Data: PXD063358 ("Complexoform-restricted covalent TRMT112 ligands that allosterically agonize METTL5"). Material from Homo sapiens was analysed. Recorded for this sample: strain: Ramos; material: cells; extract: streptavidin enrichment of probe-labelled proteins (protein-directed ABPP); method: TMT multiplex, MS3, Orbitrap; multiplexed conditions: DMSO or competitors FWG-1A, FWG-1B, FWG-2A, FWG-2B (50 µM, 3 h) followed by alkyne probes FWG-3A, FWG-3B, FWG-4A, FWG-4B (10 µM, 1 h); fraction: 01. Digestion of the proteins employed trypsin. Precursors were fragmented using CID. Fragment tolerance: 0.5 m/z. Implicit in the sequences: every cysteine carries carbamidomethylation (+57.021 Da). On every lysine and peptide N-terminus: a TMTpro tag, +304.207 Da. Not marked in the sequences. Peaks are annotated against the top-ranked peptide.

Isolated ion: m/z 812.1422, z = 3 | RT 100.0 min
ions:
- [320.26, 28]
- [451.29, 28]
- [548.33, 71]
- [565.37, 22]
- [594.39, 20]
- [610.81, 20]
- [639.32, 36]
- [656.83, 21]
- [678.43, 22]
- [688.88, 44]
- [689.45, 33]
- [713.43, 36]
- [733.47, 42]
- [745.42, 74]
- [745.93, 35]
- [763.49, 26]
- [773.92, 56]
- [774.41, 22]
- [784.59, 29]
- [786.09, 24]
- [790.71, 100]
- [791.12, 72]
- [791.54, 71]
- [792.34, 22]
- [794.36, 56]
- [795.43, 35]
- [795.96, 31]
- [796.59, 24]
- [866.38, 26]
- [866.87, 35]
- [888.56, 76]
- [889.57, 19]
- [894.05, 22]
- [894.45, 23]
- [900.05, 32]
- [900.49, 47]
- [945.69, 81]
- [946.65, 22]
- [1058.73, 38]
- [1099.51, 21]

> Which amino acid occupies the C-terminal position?
K = lysine.

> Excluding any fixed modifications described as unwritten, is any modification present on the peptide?
Yes, the peptide bears oxidation on M4.

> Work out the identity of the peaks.
| m/z | ion |
|---|---|
| 451.29 | y1 |
| 565.37 | y2 |
| 610.81 | b8^2 |
| 639.32 | b9^2 |
| 678.43 | y3 |
| 688.88 | b10^2 |
| 745.42 | b11^2 |
| 773.92 | b12^2 |
| 791.54 | y4 |
| 792.34 | y4+i |
| 888.56 | y5 |
| 889.57 | y5+i |
| 945.69 | y6 |
| 946.65 | y6+i |
| 1058.73 | y7 |

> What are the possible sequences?
VAGM[+15.9949]QYLHGVLGPIINK, probability 99%

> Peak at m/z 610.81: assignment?
m/z 610.81 is identified as b8^2, representing the first 8 residues (VAGMQYLH), charge 2+.

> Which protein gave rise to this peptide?
Ras GTPase-activating protein 4 (RASA4, O43374), residues 358 to 374 (not unique: other genes encoding it, 1).

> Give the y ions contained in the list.
y1, y2, y3, y4, y5, y6 and y7.

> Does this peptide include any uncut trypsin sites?
None were missed.